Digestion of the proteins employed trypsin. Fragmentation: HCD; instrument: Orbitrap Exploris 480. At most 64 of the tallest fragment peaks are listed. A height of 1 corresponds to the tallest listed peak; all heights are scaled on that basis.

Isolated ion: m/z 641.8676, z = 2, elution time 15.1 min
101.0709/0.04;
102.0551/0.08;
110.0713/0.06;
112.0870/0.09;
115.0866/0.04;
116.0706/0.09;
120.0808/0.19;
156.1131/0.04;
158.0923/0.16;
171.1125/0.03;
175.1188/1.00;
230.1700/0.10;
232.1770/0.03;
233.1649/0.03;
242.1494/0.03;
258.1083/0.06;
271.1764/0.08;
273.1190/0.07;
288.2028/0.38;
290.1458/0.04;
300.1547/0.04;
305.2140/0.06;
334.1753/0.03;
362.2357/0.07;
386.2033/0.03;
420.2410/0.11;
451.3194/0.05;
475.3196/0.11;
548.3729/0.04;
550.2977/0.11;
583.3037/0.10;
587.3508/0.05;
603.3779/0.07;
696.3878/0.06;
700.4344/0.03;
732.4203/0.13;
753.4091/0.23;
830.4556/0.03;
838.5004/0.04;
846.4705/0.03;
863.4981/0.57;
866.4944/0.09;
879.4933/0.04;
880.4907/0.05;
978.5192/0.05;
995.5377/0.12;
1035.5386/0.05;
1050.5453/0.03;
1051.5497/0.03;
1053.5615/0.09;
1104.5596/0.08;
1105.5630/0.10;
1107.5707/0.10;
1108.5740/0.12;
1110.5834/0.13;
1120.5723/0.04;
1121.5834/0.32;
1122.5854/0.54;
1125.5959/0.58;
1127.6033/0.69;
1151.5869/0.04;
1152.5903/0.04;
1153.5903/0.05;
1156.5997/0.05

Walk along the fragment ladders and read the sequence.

At charge 2+, a precursor m/z of 641.8676 gives a neutral mass of 1281.721 Da.

y ladder from the C-terminus, baseline water + proton = 19.018:
y1 175.1188: +156.1010 = R
y2 288.2028: +113.0840 = L/I
y ion 587.3508: +299.1480 = perhaps L/I + W (order unknown)
y ion 700.4344: +113.0836 = L/I
y ion 863.4981: +163.0637 = Y
Step from the final y ion to the whole peptide (MH+): 419.23 = D with the terminal +304.21

b ions read from the N-terminal end; the starting point is a proton (1.007):
b1 420.2410: +419.2337 = D with the terminal +304.21
b2 583.3037: +163.0627 = Y
b3 696.3878: +113.0841 = L/I
b4 753.4091: +57.0213 = G
b5 866.4944: +113.0853 = L/I
b6 995.5377: +129.0433 = E
Difference between MH+ less water and the last b ion: 269.18 = perhaps L/I + R (order unknown)

The peptide assignment is [TMTpro]-DYLGLEIR, for which the calculated mass is 1281.725 Da. The mass differences alone cannot distinguish L from I.

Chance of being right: 99%
What each peak is: 102.0551 -> immonium E | 112.0870 -> immonium R-NH3 | 158.0923 -> y1-NH3 | 175.1188 -> y1 | 271.1764 -> y2-NH3 | 288.2028 -> y2 | 300.1547 -> int GLE | 305.2140 -> whole tag | 334.1753 -> int YLG | 420.2410 -> b1 | 583.3037 -> b2 | 587.3508 -> y5 | 696.3878 -> b3 | 700.4344 -> y6 | 753.4091 -> b4 | 838.5004 -> a5 | 846.4705 -> y7-NH3 | 863.4981 -> y7 | 866.4944 -> b5 | 995.5377 -> b6